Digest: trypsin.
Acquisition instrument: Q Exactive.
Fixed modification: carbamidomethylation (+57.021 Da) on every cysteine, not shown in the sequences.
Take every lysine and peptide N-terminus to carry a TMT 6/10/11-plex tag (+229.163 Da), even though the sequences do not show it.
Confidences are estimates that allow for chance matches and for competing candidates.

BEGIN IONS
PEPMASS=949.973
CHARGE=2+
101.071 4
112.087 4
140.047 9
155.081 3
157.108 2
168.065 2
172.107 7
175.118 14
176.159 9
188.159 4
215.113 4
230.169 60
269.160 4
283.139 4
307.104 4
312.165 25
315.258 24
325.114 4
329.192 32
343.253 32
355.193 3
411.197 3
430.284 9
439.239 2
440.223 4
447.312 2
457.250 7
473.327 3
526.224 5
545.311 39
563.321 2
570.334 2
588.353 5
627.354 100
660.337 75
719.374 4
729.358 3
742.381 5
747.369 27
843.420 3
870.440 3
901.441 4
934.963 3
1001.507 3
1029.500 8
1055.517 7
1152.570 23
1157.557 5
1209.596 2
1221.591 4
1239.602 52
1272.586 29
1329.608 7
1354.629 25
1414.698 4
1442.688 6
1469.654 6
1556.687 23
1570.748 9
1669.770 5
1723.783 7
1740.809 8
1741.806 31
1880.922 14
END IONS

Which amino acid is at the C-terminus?
Arginine (R).

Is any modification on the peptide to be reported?
No, none to report.

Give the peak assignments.
y1 175.118 | y3 329.192 | y4 457.250 | y5 570.334 | y6 627.354 | y7 742.381 | y8 870.440 | y10 1055.517 | y11 1152.570 | y12 1239.602 | y13 1354.629 | y14 1469.654 | y15 1556.687 | b1 343.253 | b2 430.284 | b3 545.311 | b4 660.337 | b5 747.369 | b7 901.441 | b8 1029.500 | b9 1157.557 | b10 1272.586 | b11 1329.608 | b12 1442.688 | b13 1570.748 | y1-H2O 157.108 | y2-NH3 215.113 | y3-NH3 312.165 | y4-H2O 439.239 | y4-NH3 440.223 | y12-H2O 1221.591 | b5-H2O 729.358 | a1 315.258 | a5 719.374 | a8 1001.507 | a12 1414.698 | int PG 155.081 | int PGQ 283.139 | int PGQQ 411.197 | int PGQQD 526.224 | Imm-Q 101.071 | Imm-R-NH3 112.087 | intact tag 230.169

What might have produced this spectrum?
ISDDSPGQQDGIQPGR
Certainty: firm

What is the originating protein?
Fructose-1,6-bisphosphatase isozyme 2 (NEMVEDRAFT_v1g172491, A7SNH7), residues 139 to 154.

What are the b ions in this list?
b1, b2, b3, b4, b5, b7, b8, b9, b10, b11, b12 and b13.

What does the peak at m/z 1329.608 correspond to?
Peak m/z 1329.608 -> b11: the first 11 residues (ISDDSPGQQDG), charge 1+.